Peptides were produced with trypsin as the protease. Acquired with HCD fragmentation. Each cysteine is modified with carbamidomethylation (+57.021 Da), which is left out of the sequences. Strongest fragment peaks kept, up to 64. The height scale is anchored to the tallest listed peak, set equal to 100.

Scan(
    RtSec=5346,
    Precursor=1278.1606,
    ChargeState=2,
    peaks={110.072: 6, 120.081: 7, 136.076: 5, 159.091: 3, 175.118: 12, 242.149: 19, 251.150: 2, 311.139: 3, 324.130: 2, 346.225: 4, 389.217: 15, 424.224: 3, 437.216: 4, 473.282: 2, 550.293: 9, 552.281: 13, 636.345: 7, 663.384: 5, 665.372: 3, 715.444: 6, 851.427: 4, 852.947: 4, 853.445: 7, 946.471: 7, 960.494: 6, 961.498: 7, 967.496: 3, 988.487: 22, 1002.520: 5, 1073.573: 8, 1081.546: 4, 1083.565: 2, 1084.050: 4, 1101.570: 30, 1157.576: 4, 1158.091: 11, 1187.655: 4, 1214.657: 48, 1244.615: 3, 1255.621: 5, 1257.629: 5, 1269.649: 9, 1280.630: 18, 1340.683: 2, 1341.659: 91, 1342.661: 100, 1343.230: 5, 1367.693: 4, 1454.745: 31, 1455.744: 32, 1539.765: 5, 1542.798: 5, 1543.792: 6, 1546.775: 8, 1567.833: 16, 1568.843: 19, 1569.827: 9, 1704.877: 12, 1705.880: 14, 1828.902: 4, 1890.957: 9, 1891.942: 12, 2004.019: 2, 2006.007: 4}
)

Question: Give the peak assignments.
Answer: 175.118 is y1; 473.282 is y4; 636.345 is y5; 967.496 is y8; 1081.546 is y9; 1244.615 is y10; 1341.659 is y11; 1454.745 is y12; 1567.833 is y13; 1704.877 is y14; 852.947 is y14(2+); 1890.957 is y16; 2004.019 is y17; 1002.520 is y17(2+); 1084.050 is y18(2+); 1157.576 is y19(2+); 242.149 is b2; 389.217 is b3; 552.281 is b4; 665.372 is b5; 851.427 is b7; 988.487 is b8; 1101.570 is b9; 1214.657 is b10; 960.494 is b16(2+); 1083.565 is b9-H2O; 1073.573 is a9; 1269.649 is prec-NH3(2+); 251.150 is internal HL; 311.139 is internal FY; 324.130 is internal GEH; 424.224 is internal FYI; 437.216 is internal IGEH; 110.072 is immonium H; 120.081 is immonium F; 136.076 is immonium Y; 853.445 is y14(2+) iso1; 1342.661 is y11 iso1; 1455.744 is y12 iso1; 1568.843 is y13 iso1; 1705.880 is y14 iso1

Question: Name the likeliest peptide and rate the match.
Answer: LQFYIGEHLLPYNMTVYQAVR
Reliability: almost certain

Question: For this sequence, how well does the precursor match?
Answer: The m/z calculates to 1278.1594, so the error is +0.9 ppm.

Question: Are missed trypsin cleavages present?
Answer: No missed sites.

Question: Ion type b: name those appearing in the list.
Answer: b2, b3, b4, b5, b7, b8, b9, b10 and b16.